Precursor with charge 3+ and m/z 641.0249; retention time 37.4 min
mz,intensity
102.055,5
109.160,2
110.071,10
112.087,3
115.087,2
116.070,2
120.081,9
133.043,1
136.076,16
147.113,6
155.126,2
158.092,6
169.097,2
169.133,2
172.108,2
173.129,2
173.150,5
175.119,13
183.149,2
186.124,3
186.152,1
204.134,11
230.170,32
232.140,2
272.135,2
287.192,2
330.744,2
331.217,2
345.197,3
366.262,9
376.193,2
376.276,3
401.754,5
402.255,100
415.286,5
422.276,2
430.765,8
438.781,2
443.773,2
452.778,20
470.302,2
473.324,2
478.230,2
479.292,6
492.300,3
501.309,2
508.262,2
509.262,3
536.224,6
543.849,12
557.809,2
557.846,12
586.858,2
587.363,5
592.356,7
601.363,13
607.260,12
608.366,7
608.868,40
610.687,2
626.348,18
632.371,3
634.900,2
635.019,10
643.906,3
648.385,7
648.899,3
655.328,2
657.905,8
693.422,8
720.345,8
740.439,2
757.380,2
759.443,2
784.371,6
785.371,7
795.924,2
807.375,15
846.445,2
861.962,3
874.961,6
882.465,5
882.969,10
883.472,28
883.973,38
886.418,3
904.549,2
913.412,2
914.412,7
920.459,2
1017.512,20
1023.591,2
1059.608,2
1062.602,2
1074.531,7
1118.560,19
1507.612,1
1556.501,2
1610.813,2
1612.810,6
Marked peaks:
112.09,Imm-R-NH3
133.04,Imm-C(cam)
158.09,y1-NH3
175.12,y1
230.17,intact tag
232.14,y2
272.14,y3-NH3
331.22,b1
376.19,y4
402.26,b3²⁺
443.77,b4-H2O²⁺
452.78,b4²⁺
492.30,b5-H2O²⁺
501.31,b5²⁺
509.26,y10²⁺
536.22,y5
557.85,b6²⁺
592.36,b7-H2O²⁺
601.36,b7²⁺
607.26,y6
635.02,prec-H2O³⁺
648.90,b8-H2O²⁺
657.91,b8²⁺
693.42,b9²⁺
720.35,y7
795.92,y13²⁺
807.38,y8
904.55,b4
920.46,y9
1017.51,y10
1118.56,y11
Suggested sequence: [TMT6plex]-TK[TMT6plex]DTPLSLAC[Carbamidomethyl]SGGR
Estimated probability: 99%
Alternative assignments: none close
Modifications: a TMT 6/10/11-plex tag on the N-terminus, a TMT 6/10/11-plex tag on K2 and carbamidomethylation on C10 | Elemental formula: C75[13C]8H143N21[15N]2O26S | Monoisotopic mass: 1920.0504 Da | Precursor error: +1.3 ppm | Backbone bonds with an ion: 11 of 13 | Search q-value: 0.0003 | Observed mass: 1920.053 Da

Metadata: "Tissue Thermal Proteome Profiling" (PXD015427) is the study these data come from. The sample was obtained from Rattus norvegicus. Proteolysis: trypsin. Spectra were recorded on Q Exactive using HCD fragmentation.